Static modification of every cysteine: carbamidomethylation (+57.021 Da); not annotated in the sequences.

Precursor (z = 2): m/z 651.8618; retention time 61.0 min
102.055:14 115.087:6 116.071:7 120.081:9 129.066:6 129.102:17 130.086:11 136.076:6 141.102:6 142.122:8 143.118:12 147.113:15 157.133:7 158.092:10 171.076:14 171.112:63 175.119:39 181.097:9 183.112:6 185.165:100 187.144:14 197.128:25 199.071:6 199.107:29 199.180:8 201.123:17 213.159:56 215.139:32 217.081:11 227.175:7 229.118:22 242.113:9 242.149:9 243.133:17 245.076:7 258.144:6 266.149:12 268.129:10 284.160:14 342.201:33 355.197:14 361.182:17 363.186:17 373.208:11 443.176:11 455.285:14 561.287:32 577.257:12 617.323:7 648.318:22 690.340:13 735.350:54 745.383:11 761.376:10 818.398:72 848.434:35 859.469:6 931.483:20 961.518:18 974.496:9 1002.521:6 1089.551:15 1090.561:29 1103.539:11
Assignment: LVELLSSPTSEK 99%
Mods: none
Molecular formula: C57H99N13O21
Monoisotopic mass: 1301.7078 Da
Precursor error: +0.9 ppm
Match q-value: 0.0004
Protein's organism: Brugia malayi
Residues whose order the peaks leave open: L1-V2, P8-T9, S10-E11
Fragment assignments: imm. E = 102.06, y1-H2O = 129.10, y1-NH3 = 130.09, y1 = 147.11, a2 = 185.17, b2 = 213.16, y2-H2O = 258.14, b3 = 342.20, y3 = 363.19, b4 = 455.29, y5 = 561.29, y6 = 648.32, y7 = 735.35, y8 = 848.43, y9 = 961.52, y10 = 1090.56

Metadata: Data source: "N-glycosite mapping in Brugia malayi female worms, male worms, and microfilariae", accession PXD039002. The sample was sourced from Brugia malayi. Digested with trypsin. Spectra from Q Exactive, fragmentation method HCD.